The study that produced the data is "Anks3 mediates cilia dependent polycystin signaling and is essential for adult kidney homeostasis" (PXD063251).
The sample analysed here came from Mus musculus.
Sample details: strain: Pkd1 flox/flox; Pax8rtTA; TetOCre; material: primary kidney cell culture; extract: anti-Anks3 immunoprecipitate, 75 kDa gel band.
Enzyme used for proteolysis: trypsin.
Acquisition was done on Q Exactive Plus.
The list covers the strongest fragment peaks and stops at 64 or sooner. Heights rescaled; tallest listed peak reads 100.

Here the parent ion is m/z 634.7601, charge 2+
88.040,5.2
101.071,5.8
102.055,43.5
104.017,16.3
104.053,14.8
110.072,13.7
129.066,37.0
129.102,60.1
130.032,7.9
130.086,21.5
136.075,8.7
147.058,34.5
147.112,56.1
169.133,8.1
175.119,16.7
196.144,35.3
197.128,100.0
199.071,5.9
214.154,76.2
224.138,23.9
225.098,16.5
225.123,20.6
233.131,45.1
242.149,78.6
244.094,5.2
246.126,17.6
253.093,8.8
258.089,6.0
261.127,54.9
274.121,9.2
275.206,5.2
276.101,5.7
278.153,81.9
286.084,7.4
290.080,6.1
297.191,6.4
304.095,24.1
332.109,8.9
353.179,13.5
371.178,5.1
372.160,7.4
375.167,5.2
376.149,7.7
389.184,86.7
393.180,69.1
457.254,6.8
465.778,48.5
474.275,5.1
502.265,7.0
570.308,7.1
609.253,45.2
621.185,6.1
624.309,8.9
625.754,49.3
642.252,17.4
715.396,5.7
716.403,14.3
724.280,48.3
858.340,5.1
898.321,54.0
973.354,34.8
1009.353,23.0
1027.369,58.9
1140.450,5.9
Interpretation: QIEC[Propionamide]DSEDMK
Certainty: 90%
Close rivals: none found
Modifications: propionamide on C4 | Chemical formula: C49H81N13O22S2 | Backbone bonds with an ion: 8 of 9 | From protein: THO complex subunit 1 (Thoc1, Q8R3N6) | Position in protein: 601-610 | Organism: Mus musculus
What each peak is: 88.04: D immonium | 101.07: a1 | 102.06: E immonium | 104.05: M immonium | 129.10: y1-H2O | 130.09: y1-NH3 | 147.11: y1 | 214.15: a2 | 224.14: b2-H2O | 225.12: b2-NH3 | 242.15: b2 | 261.13: y2-NH3 | 276.10: int(EC[Propionamide]-CO) | 278.15: y2 | 286.08: int(EC[Propionamide]-H2O) | 290.08: int(C[Propionamide]D) | 304.10: int(EC[Propionamide]) | 332.11: int(DSE) | 353.18: b3-H2O | 375.17: y3-H2O | 376.15: y3-NH3 | 393.18: y3 | 609.25: y5 | 625.75: prec-H2O^2 | 642.25: b5-H2O | 724.28: y6 | 898.32: y7 | 973.35: b8-H2O | 1009.35: y8-H2O | 1027.37: y8 | 1140.45: y9